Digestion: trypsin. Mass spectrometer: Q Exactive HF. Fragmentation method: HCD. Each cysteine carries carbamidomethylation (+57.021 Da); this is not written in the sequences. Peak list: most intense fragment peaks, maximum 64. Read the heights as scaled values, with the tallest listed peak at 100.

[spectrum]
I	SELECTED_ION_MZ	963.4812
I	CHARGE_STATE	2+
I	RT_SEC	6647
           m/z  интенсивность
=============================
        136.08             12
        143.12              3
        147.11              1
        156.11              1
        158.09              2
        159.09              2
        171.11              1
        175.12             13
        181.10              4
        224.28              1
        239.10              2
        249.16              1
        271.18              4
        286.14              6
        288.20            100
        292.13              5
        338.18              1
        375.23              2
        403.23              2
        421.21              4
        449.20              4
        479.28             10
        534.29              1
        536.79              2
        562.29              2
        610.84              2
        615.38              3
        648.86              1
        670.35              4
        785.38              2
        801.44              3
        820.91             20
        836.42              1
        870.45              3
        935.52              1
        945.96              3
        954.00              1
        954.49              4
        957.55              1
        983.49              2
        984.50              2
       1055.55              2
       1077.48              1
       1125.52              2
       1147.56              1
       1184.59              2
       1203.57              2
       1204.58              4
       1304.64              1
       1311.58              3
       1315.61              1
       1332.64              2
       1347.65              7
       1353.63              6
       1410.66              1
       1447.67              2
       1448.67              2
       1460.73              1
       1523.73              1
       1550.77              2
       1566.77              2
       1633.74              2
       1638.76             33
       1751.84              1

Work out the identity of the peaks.
136.08 imm Y; 143.12 a(2); 158.09 y(1)-NH3; 171.11 b(2); 175.12 y(1); 271.18 y(2)-NH3; 286.14 b(3); 288.20 y(2); 403.23 y(3); 421.21 a(4); 449.20 b(4); 479.28 y(8)^2+; 534.29 a(5); 536.79 y(9)^2+; 562.29 b(5); 615.38 y(5); 801.44 y(7); 820.91 y(13)^2+; 957.55 y(8); 1055.55 y(9)-NH3; 1125.52 b(9); 1184.59 y(10)-NH3; 1311.58 b(11); 1347.65 y(11)-NH3; 1410.66 b(12); 1460.73 y(12)-NH3; 1523.73 b(13); 1638.76 b(14); 1751.84 b(15)

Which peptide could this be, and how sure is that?
GLDYIYEDRGEVLDLR, 99%